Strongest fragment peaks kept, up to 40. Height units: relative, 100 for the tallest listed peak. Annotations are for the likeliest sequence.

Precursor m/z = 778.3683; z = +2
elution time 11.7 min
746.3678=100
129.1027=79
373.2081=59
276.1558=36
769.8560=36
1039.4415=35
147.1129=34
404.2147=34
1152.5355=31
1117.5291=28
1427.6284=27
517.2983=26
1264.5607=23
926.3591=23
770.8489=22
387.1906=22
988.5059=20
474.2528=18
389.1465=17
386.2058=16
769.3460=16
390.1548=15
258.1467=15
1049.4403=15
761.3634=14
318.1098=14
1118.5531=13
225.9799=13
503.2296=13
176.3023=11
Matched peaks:
mz,ion
147.1129,y1
276.1558,y2
404.2147,y3
517.2983,y4
988.5059,y8
1117.5291,y9
1264.5607,y10
1427.6284,y11
926.3591,b7
1039.4415,b8
1152.5355,b9
129.1027,y1-18
258.1467,y2-18
386.2058,y3-18
387.1906,y3-17
390.1548,b6-18^2
746.3678,precursor-64^2
769.8560,precursor-17^2
Match: KYM(+15.99)EDNELLQEK - confident, 99%
Modified residues: oxidation on M3
Explained intensity: 73%
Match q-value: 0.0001
Observed mass: 1554.722 Da
Residues whose order the peaks leave open: D5-E7

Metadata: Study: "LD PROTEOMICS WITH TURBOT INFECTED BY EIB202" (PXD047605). Taxonomy: Scophthalmus maximus. The sample: material: liver lipid droplets; time: 48 hours post-injection; treatment: PBS injection (control). Enzymatic digestion was performed using trypsin. MS2 spectra: HCD, acquired on Q Exactive HF.